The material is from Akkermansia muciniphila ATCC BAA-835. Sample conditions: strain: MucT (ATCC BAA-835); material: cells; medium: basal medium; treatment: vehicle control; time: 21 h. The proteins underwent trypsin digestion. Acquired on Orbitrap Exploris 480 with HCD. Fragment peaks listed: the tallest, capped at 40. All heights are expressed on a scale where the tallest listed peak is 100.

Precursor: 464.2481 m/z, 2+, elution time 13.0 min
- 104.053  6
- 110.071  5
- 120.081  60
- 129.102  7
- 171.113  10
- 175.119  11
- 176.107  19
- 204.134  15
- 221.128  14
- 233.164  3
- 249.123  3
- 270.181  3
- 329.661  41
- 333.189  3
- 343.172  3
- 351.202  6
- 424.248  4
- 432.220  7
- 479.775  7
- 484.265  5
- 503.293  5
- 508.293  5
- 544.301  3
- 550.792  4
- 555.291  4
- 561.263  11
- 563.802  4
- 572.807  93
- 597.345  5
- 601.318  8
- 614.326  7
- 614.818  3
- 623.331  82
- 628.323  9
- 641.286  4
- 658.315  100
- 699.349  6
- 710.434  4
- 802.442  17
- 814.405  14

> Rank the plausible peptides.
LGVPEQER
Reliability: 99%

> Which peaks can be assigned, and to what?
  658.315 y5
  329.661 y5 2+
  814.405 y7
  175.119 y1
  561.263 y4
  171.113 b2
  432.220 y3
  641.286 y5-NH3
  270.181 b3

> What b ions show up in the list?
b2 and b3.

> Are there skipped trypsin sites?
No site was missed.